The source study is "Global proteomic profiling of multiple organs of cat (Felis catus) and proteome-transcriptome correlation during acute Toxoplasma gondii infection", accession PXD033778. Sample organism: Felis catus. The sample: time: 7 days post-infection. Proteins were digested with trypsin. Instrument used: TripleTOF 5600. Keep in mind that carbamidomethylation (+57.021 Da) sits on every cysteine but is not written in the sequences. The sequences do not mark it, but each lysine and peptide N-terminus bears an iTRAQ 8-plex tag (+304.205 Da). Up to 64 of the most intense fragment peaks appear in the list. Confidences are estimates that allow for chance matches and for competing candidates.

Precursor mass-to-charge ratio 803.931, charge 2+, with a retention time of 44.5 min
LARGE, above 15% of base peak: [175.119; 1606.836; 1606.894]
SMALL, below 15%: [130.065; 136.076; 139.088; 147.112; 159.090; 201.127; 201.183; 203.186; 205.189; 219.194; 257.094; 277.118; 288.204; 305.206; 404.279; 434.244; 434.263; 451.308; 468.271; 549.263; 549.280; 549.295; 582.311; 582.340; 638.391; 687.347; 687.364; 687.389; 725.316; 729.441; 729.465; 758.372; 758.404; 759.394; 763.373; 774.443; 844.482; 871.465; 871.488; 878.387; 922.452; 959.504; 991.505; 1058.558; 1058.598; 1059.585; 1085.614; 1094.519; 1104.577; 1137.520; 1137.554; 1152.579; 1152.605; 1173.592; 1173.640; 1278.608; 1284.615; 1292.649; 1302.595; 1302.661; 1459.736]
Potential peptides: {"EDVDDLLSQLR": "very high, 99%"}
Mods: only the fixed ones
Calculated monoisotopic mass: 1605.8517 Da
Protein match: Nucleoprotein TPR (TPR, A0ABI7WAT2)
Taxon: Felis catus
Precursor neutral mass: 1605.847 Da
Ions assigned: 175.119 = y1 | 288.204 = y2 | 434.263 = b1 | 549.280 = b2 | 729.465 = y6 | 763.373 = b4 | 844.482 = y7 | 878.387 = b5 | 959.504 = y8 | 991.505 = b6 | 1058.598 = y9 | 1104.577 = b7 | 1173.592 = y10 | 1302.661 = b9-NH3